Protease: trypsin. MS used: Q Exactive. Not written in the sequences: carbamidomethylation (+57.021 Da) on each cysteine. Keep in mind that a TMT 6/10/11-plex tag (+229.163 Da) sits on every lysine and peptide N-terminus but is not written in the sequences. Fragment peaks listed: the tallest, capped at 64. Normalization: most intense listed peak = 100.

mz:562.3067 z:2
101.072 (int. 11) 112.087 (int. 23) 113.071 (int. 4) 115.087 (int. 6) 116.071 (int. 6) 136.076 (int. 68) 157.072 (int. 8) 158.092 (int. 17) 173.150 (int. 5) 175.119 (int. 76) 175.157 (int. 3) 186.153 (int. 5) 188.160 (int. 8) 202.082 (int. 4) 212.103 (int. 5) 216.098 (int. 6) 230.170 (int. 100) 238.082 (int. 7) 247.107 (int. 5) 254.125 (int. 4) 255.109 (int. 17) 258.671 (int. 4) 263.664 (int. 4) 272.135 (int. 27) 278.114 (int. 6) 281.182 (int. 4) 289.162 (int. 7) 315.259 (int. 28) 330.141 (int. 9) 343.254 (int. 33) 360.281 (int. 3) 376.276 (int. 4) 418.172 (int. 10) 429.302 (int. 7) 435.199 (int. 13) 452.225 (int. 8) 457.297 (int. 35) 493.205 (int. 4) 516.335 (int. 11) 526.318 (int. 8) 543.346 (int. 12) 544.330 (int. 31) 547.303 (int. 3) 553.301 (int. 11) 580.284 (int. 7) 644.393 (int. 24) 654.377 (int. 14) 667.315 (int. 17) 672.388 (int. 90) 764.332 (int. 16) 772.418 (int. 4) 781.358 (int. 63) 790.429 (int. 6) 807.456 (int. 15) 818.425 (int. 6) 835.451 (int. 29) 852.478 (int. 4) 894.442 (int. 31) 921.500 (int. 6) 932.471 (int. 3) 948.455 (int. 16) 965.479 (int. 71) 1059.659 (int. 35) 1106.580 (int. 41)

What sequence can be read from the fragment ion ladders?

With m/z 562.3067 and charge 2+, the precursor has a neutral mass of 1122.599 Da.

y ions: C-terminus first, starting mass water plus a proton (19.018):
y1 175.119: +156.101 = R
y2 289.162: +114.043 = N
y3 452.225: +163.063 = Y
y4 580.284: +128.059 = Q
y5 667.315: +87.031 = S
y6 781.358: +114.043 = N
Beyond the last y ion, up to the whole peptide (MH+): 342.25 = L/I with the terminal +229.16

From a start of one proton (1.007), the b ions read from the N-terminal end:
b1 343.254: +342.247 = L/I with the terminal +229.16
b2 457.297: +114.043 = N
b3 544.330: +87.033 = S
b4 672.388: +128.058 = Q
b5 835.451: +163.063 = Y
From the final b ion to the full peptide (MH+, water subtracted): 270.14 = possibly N + R (order not shown)

It matches INSQYNR, which is 1122.598 Da by calculation. Caveat: nothing in these steps tells L from I.

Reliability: 99%
Marked peaks: 101.072 (immonium Q) | 112.087 (immonium R-NH3) | 136.076 (immonium Y) | 158.092 (y1-NH3) | 175.119 (y1) | 202.082 (int. NS) | 216.098 (int. SQ) | 230.170 (tag ion) | 272.135 (y2-NH3) | 278.114 (int. YN) | 289.162 (y2) | 315.259 (a1) | 330.141 (int. NSQ) | 343.254 (b1) | 429.302 (a2) | 435.199 (y3-NH3) | 452.225 (y3) | 457.297 (b2) | 493.205 (int. NSQY) | 516.335 (a3) | 526.318 (b3-H2O) | 544.330 (b3) | 553.301 (precursor-H2O++) | 580.284 (y4) | 644.393 (a4) | 654.377 (b4-H2O) | 667.315 (y5) | 672.388 (b4) | 764.332 (y6-NH3) | 781.358 (y6) | 807.456 (a5) | 818.425 (b5-NH3) | 835.451 (b5) | 932.471 (b6-NH3)